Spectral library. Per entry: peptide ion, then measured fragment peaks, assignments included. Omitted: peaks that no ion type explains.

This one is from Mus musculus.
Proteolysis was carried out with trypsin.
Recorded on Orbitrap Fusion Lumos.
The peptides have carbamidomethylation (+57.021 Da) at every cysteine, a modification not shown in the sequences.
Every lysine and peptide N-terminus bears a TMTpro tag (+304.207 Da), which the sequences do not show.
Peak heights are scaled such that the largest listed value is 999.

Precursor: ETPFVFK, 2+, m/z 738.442
120.0805	384	imm F
305.2140	643	tag ion
406.2616	247	a1
434.2566	385	b1
451.3195	999	y1
535.3040	186	b2
598.3880	232	y2
779.4246	142	b4
941.5763	133	y5
Estimated probability: 95%

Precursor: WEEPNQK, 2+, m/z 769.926
305.2136	999	tag ion
451.3190	769	y1
463.2980	307	a1
491.2926	320	b1
579.3781	152	y2
620.3351	516	b2
693.4189	132	y3
749.3773	559	b3
790.4722	689	y4
Estimated probability: 99%

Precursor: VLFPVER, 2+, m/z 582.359
120.0805	456	imm F
158.0920	118	y1-NH3
175.1186	999	y1
287.1347	140	y2-NH3
305.2140	657	tag ion
326.1705	120	PVE internal
376.2876	179	a1
404.2823	558	b1
483.2558	383	y4-NH3
500.2819	294	y4
517.3660	553	b2
647.3502	140	y5
664.4339	722	b3
760.4335	244	y6
Estimated probability: 95%